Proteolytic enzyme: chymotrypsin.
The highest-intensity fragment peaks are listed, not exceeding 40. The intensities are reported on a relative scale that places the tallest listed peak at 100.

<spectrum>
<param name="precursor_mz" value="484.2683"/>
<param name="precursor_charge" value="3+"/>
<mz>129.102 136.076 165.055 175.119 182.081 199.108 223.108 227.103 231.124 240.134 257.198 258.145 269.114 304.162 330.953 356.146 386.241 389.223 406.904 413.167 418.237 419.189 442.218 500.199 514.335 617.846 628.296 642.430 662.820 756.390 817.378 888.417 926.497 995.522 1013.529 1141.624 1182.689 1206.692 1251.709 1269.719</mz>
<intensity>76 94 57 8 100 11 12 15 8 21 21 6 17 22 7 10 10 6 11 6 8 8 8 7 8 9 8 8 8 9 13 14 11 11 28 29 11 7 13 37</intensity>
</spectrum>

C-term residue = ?
Tyrosine, i.e. Y.

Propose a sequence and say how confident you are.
{"KKEKKKPEEGSY": "99%"}

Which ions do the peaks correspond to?
129.102 b2++, 136.076 imm Y, 182.081 y1, 199.108 internal PE-CO, 227.103 internal PE, 240.134 internal KE-H2O, 257.198 b2, 258.145 internal KE, 269.114 y2, 356.146 internal PEE, 386.241 b3, 413.167 internal PEEG, 500.199 internal PEEGS, 514.335 b4, 642.430 b5, 1182.689 b10, 1251.709 b11-H2O, 1269.719 b11

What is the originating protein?
Prion-like (glutamine/asparagine-rich) domain bearing protein pqn-59 (pqn-59, O61708), residues 84 to 95 (not unique: other genes encoding it, 1).